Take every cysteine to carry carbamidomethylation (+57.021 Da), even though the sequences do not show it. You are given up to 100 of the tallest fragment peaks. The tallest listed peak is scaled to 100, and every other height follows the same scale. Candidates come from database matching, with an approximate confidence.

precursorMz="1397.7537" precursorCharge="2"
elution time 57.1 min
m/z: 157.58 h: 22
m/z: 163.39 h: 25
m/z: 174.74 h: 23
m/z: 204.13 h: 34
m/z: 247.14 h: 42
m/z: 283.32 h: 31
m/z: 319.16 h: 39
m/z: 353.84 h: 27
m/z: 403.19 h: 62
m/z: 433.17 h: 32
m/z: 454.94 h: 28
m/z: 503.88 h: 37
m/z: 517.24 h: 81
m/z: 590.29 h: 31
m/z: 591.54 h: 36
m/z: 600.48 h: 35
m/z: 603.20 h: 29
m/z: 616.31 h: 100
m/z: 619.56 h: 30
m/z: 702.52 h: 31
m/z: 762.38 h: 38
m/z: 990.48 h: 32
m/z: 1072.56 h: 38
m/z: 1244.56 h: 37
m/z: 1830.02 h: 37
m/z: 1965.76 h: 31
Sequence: [Delta:H(2)C(2)]-TFQNVSVYPLIAHILGLQIDQVDGK (tentative)
Assignments:
204.13  y(2)
247.14  a(2)
319.16  y(3)
403.19  b(3)
517.24  b(4)
616.31  b(5)
1072.56  y(10)
1830.02  y(17)

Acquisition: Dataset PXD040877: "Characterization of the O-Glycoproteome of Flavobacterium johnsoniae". The sample originates from Flavobacterium johnsoniae UW101. Sample details: strain: UW101; material: soluble fraction; extract: SDS-PAGE gel bands, trypsin digest. Enzyme used for proteolysis: trypsin. Mass spectrometer: Orbitrap Fusion Lumos.